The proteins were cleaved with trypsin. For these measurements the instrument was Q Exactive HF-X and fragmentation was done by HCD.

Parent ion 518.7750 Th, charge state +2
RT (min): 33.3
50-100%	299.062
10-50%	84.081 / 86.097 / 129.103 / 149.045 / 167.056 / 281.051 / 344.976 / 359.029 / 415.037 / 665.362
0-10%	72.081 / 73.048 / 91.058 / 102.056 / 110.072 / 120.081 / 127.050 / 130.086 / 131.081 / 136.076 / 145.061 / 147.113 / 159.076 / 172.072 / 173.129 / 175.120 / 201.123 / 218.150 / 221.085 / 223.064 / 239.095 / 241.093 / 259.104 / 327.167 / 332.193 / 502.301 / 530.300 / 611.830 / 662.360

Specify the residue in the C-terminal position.
Lysine (K)

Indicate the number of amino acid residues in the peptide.
Peptide length = 10 residues.

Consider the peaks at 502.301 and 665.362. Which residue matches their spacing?
The gap equals 163.061 and corresponds to tyrosine (Y), which has a residue mass of 163.063.

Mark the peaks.
147.113 = y1; 218.150 = y2; 332.193 = y3; 502.301 = y5; 665.362 = y6; 172.072 = b2; 259.104 = b3; 129.103 = y1-H2O; 130.086 = y1-NH3; 201.123 = y2-NH3; 241.093 = b3-H2O; 72.081 = immonium V; 84.081 = immonium K-NH3; 86.097 = immonium L/I; 136.076 = immonium Y

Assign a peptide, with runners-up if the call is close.
#1 GNSLYAVNAK - 99%

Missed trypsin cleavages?
Zero.